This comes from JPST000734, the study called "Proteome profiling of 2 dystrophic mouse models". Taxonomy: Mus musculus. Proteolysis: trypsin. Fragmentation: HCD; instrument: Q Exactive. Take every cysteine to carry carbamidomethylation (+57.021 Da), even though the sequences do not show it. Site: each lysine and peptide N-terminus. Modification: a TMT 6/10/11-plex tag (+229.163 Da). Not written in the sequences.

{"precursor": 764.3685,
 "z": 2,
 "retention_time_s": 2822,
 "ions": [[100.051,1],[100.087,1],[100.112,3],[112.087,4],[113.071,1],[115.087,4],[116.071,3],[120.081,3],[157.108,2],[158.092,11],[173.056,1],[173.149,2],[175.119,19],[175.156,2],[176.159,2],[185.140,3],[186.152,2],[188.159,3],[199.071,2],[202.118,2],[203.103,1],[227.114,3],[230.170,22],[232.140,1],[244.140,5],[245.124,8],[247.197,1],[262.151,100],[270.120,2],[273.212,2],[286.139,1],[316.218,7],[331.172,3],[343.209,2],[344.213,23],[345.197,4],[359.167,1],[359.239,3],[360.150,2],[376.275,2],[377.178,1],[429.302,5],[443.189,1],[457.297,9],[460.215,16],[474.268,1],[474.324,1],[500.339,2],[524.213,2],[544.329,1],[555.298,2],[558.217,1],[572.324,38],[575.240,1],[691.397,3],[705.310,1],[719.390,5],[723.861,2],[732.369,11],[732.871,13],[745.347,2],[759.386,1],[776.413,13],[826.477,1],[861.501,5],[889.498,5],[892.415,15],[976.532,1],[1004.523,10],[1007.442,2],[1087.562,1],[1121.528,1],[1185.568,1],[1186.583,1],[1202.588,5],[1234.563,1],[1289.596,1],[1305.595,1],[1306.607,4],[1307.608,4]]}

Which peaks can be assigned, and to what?
175.119 y1; 262.151 y2; 377.178 y3; 524.213 y4; 344.213 b1; 457.297 b2; 572.324 b3; 719.390 b4; 776.413 b5; 889.498 b6; 1004.523 b7; 157.108 y1-H2O; 158.092 y1-NH3; 244.140 y2-H2O; 245.124 y2-NH3; 359.167 y3-H2O; 360.150 y3-NH3; 460.215 y4-CH4SO; 575.240 y5-CH4SO; 745.347 y7-CH4SO; 892.415 y8-CH4SO; 1007.442 y9-CH4SO; 555.298 b3-NH3; 759.386 b5-NH3; 1087.562 b8-CH4SO; 1202.588 b9-CH4SO; 316.218 a1; 429.302 a2; 544.329 a3; 691.397 a4; 861.501 a6; 976.532 a7; 732.369 precursor-CH4SO++; 286.139 internal-GID; 112.087 immonium R-NH3; 120.081 immonium F; 230.170 tag ion; 732.871 precursor-CH4SO++ iso1

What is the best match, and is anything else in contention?
NLDFGIDM(+15.99)DSR, probability 0.99

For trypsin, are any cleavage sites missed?
There are none.

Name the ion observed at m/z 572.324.
The ion observed at m/z 572.324 is b3. It represents the first 3 residues (NLD), charge 1+.